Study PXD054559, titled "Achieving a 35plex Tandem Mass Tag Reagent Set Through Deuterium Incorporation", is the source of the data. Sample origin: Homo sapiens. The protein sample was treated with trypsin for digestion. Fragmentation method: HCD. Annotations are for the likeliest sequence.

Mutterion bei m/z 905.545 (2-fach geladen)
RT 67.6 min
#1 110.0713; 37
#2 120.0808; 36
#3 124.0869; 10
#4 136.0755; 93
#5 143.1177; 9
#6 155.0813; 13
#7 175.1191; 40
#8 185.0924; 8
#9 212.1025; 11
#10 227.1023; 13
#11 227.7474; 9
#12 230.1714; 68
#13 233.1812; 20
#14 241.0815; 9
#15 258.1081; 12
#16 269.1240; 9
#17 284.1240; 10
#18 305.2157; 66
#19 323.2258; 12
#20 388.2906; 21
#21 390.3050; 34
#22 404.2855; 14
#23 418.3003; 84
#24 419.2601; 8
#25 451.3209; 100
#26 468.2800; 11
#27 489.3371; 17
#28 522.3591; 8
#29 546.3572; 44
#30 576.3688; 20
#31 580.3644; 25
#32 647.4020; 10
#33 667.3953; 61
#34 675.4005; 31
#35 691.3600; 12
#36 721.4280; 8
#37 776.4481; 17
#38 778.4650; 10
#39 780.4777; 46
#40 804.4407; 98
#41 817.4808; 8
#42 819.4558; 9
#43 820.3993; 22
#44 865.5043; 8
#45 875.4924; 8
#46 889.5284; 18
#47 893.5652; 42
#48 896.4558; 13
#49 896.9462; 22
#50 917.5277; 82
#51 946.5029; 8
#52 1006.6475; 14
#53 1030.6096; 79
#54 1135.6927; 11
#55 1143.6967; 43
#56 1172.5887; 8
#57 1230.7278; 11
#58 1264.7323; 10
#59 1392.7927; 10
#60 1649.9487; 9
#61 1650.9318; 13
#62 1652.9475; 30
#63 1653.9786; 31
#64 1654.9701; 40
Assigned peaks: 258.11 = internal QE, 305.22 = cleaved tag, 390.31 = a_1, 418.30 = b_1, 451.32 = y_1, 546.36 = b_2, 580.36 = y_2, 647.40 = a_3, 667.40 = y_3, 675.40 = b_3, 776.45 = a_4, 780.48 = y_4, 804.44 = b_4, 889.53 = a_5, 893.57 = y_5, 917.53 = b_5, 1006.65 = y_6, 1030.61 = b_6, 1135.69 = y_7, 1143.70 = b_7, 1230.73 = b_8, 1264.73 = y_8, 1392.79 = y_9
Candidate: [TMTpro]-LQEEILLSEK[TMTpro], firm
Modified residues: a TMTpro tag on the N-terminus and a TMTpro tag on K10
Chemical formula: C69[13C]14H142N14[15N]4O25
Backbone bonds with an ion: 9 of 9
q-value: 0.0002
Protein: Chromatin remodeling regulator CECR2 (CECR2, Q9BXF3)
Stretches of unproven order: none